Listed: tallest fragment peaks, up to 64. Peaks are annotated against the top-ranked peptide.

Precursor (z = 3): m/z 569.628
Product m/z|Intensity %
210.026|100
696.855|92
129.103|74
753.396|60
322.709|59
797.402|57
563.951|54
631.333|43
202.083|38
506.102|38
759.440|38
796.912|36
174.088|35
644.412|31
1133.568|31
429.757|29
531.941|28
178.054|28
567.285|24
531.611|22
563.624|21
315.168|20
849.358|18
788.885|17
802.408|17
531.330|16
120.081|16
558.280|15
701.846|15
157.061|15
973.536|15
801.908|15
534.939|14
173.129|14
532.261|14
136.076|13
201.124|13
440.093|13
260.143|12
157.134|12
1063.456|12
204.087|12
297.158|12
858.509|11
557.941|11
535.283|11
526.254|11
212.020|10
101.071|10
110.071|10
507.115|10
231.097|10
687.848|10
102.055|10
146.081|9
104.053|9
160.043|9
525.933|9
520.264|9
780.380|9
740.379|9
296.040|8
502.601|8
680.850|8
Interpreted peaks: 531.330 [y(4)]; 644.412 [y(5)]; 322.709 [y(5)++]; 759.440 [y(6)]; 858.509 [y(7)]; 429.757 [y(7)++]; 973.536 [y(8)]; 1133.568 [y(9)]; 567.285 [y(9)++]; 631.333 [y(10)++]; 696.855 [y(11)++]; 753.396 [y(12)++]; 502.601 [y(12)+++]; 796.912 [y(13)++]; 531.611 [y(13)+++]; 202.083 [b(2)]; 315.168 [b(3)]; 849.358 [b(7)]; 1063.456 [b(9)]; 558.280 [y(9)-H2O++]; 687.848 [y(11)-H2O++]; 297.158 [b(3)-H2O]; 174.088 [a(2)]; 563.624 [precursor-H2O+++]; 563.951 [precursor-NH3+++]; 173.129 [internal SI-CO]; 201.124 [internal SI]; 260.143 [internal MK]; 104.053 [M immonium]; 531.941 [y(13)+++ M+1]
Sequence: NSIMKC(+57.02)DVDIRKDL
Match probability: 99%
Modifications: carbamidomethylation on C6
Molecular formula: C70H123N21O24S2
Share of listed intensity explained: 57%
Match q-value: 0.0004
Precursor neutral mass: 1705.862 Da
Stretches of unproven order: R11-L14

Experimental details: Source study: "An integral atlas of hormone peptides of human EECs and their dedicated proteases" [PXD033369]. The sample originates from Homo sapiens. Conditions of this sample: genotype: wild type. Digestion: none; peptides measured without protease treatment. Acquisition instrument: Orbitrap Exploris 480.